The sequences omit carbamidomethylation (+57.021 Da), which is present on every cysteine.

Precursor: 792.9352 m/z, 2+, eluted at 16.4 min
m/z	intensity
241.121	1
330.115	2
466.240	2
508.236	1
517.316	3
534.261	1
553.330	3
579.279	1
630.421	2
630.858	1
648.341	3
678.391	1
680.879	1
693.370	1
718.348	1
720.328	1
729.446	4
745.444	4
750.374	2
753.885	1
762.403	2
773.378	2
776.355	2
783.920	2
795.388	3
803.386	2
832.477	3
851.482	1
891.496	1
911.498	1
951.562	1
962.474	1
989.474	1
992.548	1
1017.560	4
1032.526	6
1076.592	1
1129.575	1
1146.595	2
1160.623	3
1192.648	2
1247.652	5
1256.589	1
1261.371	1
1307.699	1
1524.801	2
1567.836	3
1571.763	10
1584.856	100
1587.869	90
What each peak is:
* 1032.526 = y(10)
* 1160.623 = y(11) +K
* 1247.652 = y(12) +S
* 680.879 = y(13)(2+) +I
* 553.330 = b(5)
* 832.477 = b(8)-H2O
* 1192.648 = b(12)-H2O
* 783.920 = parent-H2O(2+)
* 1584.856 = parent
Likeliest peptide: (pyro)-QLISKPLSSSVSNNK (probable)
Formula: C68H117N19O24; Theoretical neutral mass: 1583.8519 Da; Error: +2.5 ppm; Intensity explained: 42%; Bond coverage: 4 of 14; Protein match: YTH domain-containing protein 1 (Ythdc1, E9Q5K9); Position in protein: 68-82; Species: Mus musculus; Stretches of unproven order: Q1-L2, P6-K15

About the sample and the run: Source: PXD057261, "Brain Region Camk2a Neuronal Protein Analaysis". The origin of the sample is Mus musculus. Recorded for this sample: extract: BONCAT-labelled protein enrichment (DBCO beads). The peptides come from proteins digested with trypsin. The measurements were made on timsTOF Pro.